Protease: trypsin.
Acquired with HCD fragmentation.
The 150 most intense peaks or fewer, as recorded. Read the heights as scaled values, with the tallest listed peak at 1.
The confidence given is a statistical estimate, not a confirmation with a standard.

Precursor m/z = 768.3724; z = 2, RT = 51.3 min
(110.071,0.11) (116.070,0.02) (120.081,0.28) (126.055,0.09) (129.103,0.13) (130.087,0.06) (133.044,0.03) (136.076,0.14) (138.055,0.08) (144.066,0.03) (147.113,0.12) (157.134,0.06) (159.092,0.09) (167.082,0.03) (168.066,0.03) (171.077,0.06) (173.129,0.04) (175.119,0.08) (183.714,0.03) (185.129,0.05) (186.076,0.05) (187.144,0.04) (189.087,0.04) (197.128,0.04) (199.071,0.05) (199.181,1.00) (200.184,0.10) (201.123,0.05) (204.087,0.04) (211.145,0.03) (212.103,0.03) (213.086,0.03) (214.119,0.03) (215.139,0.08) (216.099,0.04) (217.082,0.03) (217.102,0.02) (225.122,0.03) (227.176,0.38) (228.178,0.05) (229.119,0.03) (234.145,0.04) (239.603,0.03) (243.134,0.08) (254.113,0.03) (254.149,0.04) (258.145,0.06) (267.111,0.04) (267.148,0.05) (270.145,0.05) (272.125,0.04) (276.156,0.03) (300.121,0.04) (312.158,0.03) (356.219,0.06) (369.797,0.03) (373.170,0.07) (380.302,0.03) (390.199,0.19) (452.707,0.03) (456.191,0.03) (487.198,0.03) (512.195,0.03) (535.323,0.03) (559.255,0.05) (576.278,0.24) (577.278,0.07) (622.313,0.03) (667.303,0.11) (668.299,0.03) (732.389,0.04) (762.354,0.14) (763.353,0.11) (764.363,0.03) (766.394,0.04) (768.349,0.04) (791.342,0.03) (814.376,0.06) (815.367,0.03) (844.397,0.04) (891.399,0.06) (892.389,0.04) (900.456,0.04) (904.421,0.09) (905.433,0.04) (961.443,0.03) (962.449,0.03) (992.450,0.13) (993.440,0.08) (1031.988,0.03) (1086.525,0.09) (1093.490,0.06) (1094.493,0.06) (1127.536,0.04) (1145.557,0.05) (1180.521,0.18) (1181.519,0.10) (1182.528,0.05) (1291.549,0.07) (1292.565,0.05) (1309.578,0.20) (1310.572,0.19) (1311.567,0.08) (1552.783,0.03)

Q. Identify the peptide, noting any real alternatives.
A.
- LIESTTEWWNEK, probability 0.99

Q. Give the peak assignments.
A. 147.11 is y1; 276.16 is y2; 390.20 is y3; 576.28 is y4; 762.35 is y5; 891.40 is y6; 992.45 is y7; 1093.49 is y8; 1180.52 is y9; 1309.58 is y10; 227.18 is b2; 356.22 is b3; 129.10 is y1-H2O; 130.09 is y1-NH3; 258.15 is y2-H2O; 373.17 is y3-NH3; 559.26 is y4-NH3; 1291.55 is y10-H2O; 199.18 is a2; 171.08 is ST-H2O internal; 189.09 is ST internal; 199.07 is ES-H2O internal; 215.14 is IE-CO internal; 217.08 is ES internal; 225.12 is IE-H2O internal; 243.13 is IE internal; 159.09 is imm W; 200.18 is a2 isotope; 228.18 is b2 isotope; 577.28 is y4 isotope; 763.35 is y5 isotope; 764.36 is y5 2nd isotope; 1094.49 is y8 isotope; 1181.52 is y9 isotope; 1182.53 is y9 2nd isotope; 1310.57 is y10 isotope; 1311.57 is y10 2nd isotope

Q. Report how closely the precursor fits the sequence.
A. The calculated m/z is 768.3725, so the error is -0.1 ppm.

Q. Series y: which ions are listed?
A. y1, y2, y3, y4, y5, y6, y7, y8, y9 and y10.